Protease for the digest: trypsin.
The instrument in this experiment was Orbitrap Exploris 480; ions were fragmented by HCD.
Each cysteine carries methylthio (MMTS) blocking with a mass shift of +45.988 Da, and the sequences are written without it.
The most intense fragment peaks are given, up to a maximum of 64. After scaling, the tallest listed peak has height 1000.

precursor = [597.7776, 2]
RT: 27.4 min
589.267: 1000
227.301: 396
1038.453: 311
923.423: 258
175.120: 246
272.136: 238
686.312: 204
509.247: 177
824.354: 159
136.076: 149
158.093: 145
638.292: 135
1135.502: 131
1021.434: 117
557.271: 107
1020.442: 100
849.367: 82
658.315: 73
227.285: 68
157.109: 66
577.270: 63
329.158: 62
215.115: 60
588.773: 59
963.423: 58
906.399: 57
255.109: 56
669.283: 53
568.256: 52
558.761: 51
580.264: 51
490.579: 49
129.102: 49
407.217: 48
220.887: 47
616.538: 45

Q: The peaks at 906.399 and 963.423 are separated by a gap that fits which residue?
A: The separation is 57.024, consistent with glycine (G) at residue mass 57.021.

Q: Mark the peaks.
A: 175.120 -> y1 | 509.247 -> y5 | 638.292 -> y6 | 824.354 -> y8 | 923.423 -> y9 | 1038.453 -> y10 | 272.136 -> b2 | 557.271 -> b5 | 686.312 -> b6 | 849.367 -> b7 | 906.399 -> b8 | 963.423 -> b9 | 1020.442 -> b10 | 157.109 -> y1-H2O | 158.093 -> y1-NH3 | 215.115 -> y2-NH3 | 329.158 -> y4-NH3 | 1021.434 -> y10-NH3 | 255.109 -> b2-NH3 | 669.283 -> b6-NH3 | 658.315 -> a6 | 588.773 -> parent-H2O(2+) | 589.267 -> parent-NH3(2+) | 136.076 -> imm(Y)

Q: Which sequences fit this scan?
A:
1. RDVGEEYGGGR, 99%